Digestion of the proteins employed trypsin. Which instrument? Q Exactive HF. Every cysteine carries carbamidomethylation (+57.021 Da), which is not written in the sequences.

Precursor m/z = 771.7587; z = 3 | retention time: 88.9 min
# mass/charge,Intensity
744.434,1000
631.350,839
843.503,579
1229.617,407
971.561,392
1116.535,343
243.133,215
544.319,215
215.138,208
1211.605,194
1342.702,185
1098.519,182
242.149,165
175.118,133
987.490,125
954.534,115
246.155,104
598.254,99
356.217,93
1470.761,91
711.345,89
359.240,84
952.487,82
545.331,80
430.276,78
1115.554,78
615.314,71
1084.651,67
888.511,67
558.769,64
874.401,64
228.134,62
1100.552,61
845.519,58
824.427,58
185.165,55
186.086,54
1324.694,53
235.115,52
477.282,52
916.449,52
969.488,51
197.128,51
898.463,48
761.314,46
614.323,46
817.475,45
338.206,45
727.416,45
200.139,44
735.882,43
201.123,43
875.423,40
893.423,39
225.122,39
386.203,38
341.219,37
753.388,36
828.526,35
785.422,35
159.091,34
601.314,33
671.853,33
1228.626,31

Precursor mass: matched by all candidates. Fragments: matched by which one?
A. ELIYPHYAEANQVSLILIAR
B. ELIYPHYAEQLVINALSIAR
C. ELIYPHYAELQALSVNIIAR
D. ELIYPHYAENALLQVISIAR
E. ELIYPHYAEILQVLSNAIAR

E (ELIYPHYAEILQVLSNAIAR).

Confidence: 99%
Annotation: 175.118 [y1], 186.086 [internal NA], 200.139 [internal QV-CO], 201.123 [internal LS], 215.138 [a2], 225.122 [b2-H2O], 228.134 [internal QV], 242.149 [internal LQ], 243.133 [b2], 246.155 [y2], 338.206 [b3-H2O], 341.219 [internal LQV], 356.217 [b3], 359.240 [y3], 386.203 [internal LSNA], 430.276 [y4], 477.282 [y9-H2O²⁺], 544.319 [y5], 558.769 [b9²⁺], 614.323 [y6-NH3], 615.314 [b10²⁺], 631.350 [y6], 671.853 [b11²⁺], 711.345 [internal PHYAEI], 735.882 [b12²⁺], 744.434 [y7], 753.388 [b6], 785.422 [b13²⁺], 843.503 [y8], 916.449 [b7], 954.534 [y9-NH3], 969.488 [b8-H2O], 971.561 [y9], 987.490 [b8], 1084.651 [y10], 1098.519 [b9-H2O], 1116.535 [b9], 1211.605 [b10-H2O], 1229.617 [b10], 1324.694 [b11-H2O], 1342.702 [b11], 1470.761 [b12]